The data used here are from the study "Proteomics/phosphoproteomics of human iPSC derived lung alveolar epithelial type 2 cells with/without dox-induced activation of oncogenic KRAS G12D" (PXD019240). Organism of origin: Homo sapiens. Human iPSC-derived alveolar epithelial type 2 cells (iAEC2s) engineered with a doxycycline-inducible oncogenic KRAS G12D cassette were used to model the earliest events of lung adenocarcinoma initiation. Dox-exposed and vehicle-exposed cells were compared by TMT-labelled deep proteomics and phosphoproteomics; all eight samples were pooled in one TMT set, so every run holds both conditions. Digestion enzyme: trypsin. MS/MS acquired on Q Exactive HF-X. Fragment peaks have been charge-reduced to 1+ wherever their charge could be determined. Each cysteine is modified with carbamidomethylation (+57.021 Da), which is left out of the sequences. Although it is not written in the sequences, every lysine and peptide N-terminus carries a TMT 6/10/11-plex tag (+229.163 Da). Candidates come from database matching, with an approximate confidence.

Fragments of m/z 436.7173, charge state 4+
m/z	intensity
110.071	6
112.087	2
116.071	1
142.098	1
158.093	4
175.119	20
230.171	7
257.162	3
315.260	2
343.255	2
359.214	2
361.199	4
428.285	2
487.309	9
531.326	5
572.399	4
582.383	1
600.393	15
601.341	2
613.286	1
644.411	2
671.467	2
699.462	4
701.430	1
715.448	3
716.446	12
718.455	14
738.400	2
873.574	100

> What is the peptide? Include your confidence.
EIEHVMYHDWR, 0.99

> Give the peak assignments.
110.07	imm. H
112.09	imm. R-NH3
158.09	y1-NH3
175.12	y1
230.17	intact tag
359.21	b1
361.20	y2
601.34	b3
613.29	y4
738.40	b4